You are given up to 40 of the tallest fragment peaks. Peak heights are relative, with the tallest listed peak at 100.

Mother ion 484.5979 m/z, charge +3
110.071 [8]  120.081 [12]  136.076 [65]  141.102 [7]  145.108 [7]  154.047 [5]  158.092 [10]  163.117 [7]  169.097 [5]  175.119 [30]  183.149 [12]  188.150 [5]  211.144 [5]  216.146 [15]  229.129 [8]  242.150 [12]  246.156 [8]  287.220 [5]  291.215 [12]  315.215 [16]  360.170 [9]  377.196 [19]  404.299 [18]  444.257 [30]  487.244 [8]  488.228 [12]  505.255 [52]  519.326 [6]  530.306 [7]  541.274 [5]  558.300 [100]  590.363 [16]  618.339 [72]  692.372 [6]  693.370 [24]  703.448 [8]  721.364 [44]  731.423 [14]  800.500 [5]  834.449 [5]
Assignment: [iTRAQ4plex]-AVENYLIQMAR
Assignment confidence: confident, 99%
Molecular formula: C61[13C]3H106N17[15N]O18S; Theoretical neutral mass: 1450.7724 Da; Intensity explained: 81%; Source protein: Programmed cell death protein 5 (Pdcd5, P56812); Taxon: Mus musculus; Stretches of unproven order: none
Fragment matches:
175.119	y1+
246.156	y2+
377.196	y3+
505.255	y4+
618.339	y5+
731.423	y6+
216.146	b1+
315.215	b2+
444.257	b3+
558.300	b4+
721.364	b5+
834.449	b6+
158.092	y1-NH3+
229.129	y2-NH3+
360.170	y3-NH3+
487.244	y4-H2O+
488.228	y4-NH3+
541.274	b4-NH3+
188.150	a1+
287.220	a2+
530.306	a4+
693.370	a5+
242.150	int. IQ
136.076	Y immonium
145.108	intact tag

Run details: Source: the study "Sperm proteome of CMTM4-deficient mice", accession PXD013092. In terms of species, the sample is from Mus musculus. The sample: material: sperm; itraq mix: Cmtm4 knockout and wild type. Cleaved with trypsin. MS used: Q Exactive.